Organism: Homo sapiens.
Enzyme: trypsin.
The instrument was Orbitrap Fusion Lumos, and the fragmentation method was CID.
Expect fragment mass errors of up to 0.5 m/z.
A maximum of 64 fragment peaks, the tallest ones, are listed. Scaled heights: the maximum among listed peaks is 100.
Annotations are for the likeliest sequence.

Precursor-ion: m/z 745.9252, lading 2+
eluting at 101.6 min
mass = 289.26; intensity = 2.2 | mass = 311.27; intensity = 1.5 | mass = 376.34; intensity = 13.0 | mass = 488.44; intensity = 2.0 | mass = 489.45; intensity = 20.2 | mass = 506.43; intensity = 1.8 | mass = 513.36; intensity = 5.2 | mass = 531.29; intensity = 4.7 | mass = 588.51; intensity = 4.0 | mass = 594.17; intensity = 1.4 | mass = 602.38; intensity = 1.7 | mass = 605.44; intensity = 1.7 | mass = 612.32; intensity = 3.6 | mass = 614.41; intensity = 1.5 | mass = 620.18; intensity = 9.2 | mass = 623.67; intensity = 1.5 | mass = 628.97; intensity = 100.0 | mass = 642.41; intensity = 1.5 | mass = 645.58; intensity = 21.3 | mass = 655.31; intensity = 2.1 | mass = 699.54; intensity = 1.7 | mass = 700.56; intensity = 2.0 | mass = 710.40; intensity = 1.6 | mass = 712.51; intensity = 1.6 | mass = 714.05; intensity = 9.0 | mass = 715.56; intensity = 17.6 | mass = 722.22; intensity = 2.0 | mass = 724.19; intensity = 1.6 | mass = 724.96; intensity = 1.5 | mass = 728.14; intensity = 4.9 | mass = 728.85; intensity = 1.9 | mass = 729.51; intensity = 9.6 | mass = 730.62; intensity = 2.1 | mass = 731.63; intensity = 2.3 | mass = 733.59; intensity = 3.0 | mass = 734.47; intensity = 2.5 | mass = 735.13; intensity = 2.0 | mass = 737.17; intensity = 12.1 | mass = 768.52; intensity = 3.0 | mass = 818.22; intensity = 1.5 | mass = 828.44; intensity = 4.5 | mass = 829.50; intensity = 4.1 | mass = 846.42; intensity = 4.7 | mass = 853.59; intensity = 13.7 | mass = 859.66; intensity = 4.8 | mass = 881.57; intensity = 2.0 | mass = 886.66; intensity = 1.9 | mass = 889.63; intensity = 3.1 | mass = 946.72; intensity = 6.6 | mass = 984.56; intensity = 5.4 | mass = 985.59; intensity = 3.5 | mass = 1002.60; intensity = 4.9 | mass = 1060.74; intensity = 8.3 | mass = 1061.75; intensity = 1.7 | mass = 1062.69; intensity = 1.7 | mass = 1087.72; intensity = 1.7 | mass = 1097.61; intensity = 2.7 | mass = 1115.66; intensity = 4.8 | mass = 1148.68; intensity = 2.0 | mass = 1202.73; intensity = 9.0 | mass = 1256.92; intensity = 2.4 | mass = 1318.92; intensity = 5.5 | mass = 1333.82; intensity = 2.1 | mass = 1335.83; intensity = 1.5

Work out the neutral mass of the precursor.
Evaluating 2 × (m/z − 1.00728) gives 1489.836 Da.

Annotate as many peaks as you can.
376.34 = y1 +K(tmt); 489.45 = y2 +L; 588.51 = y3 +V; 645.58 = y4 +G; 859.66 = y6 +DV; 946.72 = y7 +S; 1060.74 = y8 +N; 1256.92 = y10 +PV; 628.97 = y10²⁺; 846.42 = b8; 1002.60 = b10 +GV; 1115.66 = b11 +L; 620.18 = y10-H2O²⁺; 614.41 = b6-H2O; 729.51 = b7-H2O; 828.44 = b8-H2O; 984.56 = b10-H2O; 1097.61 = b11-H2O; 737.17 = parent-H2O²⁺; 730.62 = b7-H2O+i; 1061.75 = y8+i

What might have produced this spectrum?
1. SFPVNSDVGVLK(tmt): 99%

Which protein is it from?
Coatomer subunit delta (ARCN1, P48444), residues 352 to 363.